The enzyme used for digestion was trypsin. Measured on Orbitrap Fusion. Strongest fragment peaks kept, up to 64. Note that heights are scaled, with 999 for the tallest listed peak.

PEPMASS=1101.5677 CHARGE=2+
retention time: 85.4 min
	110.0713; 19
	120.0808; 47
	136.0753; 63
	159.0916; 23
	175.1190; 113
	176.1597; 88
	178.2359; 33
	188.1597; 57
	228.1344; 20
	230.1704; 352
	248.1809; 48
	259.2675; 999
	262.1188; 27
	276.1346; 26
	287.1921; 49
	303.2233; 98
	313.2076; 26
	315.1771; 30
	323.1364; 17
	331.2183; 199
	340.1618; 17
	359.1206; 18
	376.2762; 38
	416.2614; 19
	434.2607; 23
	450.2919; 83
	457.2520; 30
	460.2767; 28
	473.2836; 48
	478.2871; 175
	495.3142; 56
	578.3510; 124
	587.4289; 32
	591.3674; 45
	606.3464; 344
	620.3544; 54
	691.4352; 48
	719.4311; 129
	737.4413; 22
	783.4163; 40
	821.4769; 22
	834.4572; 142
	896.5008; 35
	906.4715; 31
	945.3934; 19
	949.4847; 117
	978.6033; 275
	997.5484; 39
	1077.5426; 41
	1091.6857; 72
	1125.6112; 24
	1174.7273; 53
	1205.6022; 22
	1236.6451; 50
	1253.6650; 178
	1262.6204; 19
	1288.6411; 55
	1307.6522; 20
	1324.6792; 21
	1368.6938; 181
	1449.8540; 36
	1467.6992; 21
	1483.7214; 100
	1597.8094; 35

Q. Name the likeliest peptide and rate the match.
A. [TMT6plex]-TFQLN[Deamidated]DQQTLYFGGLAR (almost certain)

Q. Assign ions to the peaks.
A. {"230.17": "intact tag", "606.35": "b3+", "331.22": "b1+", "1368.69": "y12+", "1253.67": "y11+", "478.29": "b2+", "834.46": "b5+", "719.43": "b4+", "578.35": "a3+", "949.48": "b6+", "175.12": "y1+", "1483.72": "y13+", "303.22": "a1+", "450.29": "a2+", "136.08": "Y immonium", "1288.64": "b9-H2O+", "620.35": "y6+", "1236.65": "y11-NH3+", "473.28": "y5+", "691.44": "a4+", "120.08": "F immonium", "1077.54": "b7+", "783.42": "y7+", "997.55": "y9+", "896.50": "y8+", "460.28": "b2-H2O+", "262.12": "int FGG", "276.13": "int FQ", "1125.61": "y10+", "1205.60": "b8+", "228.13": "int GGL", "416.26": "y4+", "359.12": "int N[Deamidated]DQ"}